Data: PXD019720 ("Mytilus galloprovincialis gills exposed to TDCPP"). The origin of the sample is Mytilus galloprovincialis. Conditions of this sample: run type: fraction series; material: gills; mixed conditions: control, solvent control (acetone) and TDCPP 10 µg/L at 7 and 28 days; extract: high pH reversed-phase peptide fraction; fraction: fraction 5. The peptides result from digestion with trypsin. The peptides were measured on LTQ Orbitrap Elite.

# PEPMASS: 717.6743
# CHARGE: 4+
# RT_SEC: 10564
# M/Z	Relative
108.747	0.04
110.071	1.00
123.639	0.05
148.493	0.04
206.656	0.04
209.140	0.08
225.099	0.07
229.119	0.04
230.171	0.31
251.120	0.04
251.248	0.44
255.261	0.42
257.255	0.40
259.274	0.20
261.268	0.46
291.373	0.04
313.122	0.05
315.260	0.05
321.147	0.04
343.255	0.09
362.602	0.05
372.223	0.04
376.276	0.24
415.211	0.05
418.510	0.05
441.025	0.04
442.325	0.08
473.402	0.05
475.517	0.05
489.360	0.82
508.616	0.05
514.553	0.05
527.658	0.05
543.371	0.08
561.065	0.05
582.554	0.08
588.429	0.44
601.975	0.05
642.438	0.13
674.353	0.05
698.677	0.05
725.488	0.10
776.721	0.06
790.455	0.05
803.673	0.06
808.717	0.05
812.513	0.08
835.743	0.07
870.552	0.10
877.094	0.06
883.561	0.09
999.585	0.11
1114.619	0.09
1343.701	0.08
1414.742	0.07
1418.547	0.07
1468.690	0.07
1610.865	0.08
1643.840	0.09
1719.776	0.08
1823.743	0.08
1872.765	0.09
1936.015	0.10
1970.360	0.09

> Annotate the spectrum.
immonium H at 110.071, internal SH at 225.099, internal LD at 229.119, intact tag at 230.171, a1 at 315.260, b1 at 343.255, y1 at 376.276, b2 at 442.325, y2 at 489.360, b3 at 543.371, y3 at 588.429, b4 at 642.438, y4 at 725.488, y5 at 812.513, b6 at 870.552, y6 at 883.561, b7 at 999.585, b8 at 1114.619

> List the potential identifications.
(+229.16)-IVTVLDEDK(+229.16)DGIIDASHVLK(+229.16)
Match probability: 99%
Other possibilities: nothing close